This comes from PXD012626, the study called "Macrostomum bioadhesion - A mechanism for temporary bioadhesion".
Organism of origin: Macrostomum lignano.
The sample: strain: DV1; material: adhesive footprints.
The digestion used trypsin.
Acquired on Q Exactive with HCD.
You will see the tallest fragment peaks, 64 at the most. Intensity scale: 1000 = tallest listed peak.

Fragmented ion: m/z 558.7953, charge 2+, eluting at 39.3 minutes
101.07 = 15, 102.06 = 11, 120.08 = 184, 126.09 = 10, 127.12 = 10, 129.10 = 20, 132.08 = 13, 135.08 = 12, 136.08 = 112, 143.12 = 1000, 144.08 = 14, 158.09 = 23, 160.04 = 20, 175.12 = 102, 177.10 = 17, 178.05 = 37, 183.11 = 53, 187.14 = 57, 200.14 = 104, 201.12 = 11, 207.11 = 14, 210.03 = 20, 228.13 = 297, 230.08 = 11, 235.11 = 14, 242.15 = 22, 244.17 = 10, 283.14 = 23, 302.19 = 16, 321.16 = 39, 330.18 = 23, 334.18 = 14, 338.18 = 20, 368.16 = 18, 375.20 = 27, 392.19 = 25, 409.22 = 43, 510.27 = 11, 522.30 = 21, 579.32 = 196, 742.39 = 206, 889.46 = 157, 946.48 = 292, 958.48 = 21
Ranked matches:
  [Carbamidomethyl]-LGFYGLAYR - 85%
Mods: carbamidomethylation on the N-terminus | Calculated mass: 1115.5764 Da | Cleavages seen: 8 of 8 | Precursor neutral mass: 1115.576 Da
Explained peaks:
120.08,imm(F)
136.08,imm(Y)
143.12,a1
158.09,y1-NH3
175.12,y1
200.14,a2
207.11,int. AY-CO
228.13,b2
235.11,int. AY
242.15,int. GLA
321.16,y2-NH3
334.18,int. YGL
338.18,y2
368.16,int. GFY
375.20,b3
392.19,y3-NH3
409.22,y3
522.30,y4
579.32,y5
742.39,y6
889.46,y7
946.48,y8